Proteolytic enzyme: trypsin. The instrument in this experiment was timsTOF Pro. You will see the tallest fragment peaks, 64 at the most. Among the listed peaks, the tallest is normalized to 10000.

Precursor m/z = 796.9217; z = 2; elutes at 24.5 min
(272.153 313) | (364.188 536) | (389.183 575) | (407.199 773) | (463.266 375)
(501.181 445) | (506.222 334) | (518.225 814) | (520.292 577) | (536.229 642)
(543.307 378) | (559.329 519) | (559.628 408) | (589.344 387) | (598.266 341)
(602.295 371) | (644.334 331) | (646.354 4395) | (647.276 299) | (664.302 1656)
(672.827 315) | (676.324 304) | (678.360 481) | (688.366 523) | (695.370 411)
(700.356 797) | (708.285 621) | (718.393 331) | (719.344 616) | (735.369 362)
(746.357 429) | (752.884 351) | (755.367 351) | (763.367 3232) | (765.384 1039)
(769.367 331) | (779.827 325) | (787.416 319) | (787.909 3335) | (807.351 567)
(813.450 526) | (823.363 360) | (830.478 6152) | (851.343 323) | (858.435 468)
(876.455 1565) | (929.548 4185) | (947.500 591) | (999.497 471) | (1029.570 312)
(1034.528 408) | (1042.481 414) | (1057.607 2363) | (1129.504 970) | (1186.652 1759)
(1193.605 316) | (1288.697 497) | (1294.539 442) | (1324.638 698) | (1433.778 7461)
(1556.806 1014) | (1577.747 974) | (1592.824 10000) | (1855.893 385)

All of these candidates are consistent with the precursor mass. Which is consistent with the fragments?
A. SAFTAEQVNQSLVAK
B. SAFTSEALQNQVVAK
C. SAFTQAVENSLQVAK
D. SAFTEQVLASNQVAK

Selected: D, SAFTEQVLASNQVAK. The number of matched b and y ions is 2 for A, 2 for B, 2 for C and 13 for D.

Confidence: 99%
Marked peaks: 830.478 [y8], 646.354 [y6], 929.548 [y9], 787.909 [p-H2O++], 763.367 [b7], 1057.607 [y10], 1186.652 [y11], 664.302 [b6], 876.455 [b8], 518.225 [b5-H2O], 700.356 [y7-NH3], 407.199 [b4], 536.229 [b5], 947.500 [b9], 520.292 [y10-H2O++], 389.183 [b4-H2O], 813.450 [y8-NH3], 559.329 [y5], 858.435 [b8-H2O], 1034.528 [b10], 735.369 [a7], 647.276 [b6-NH3]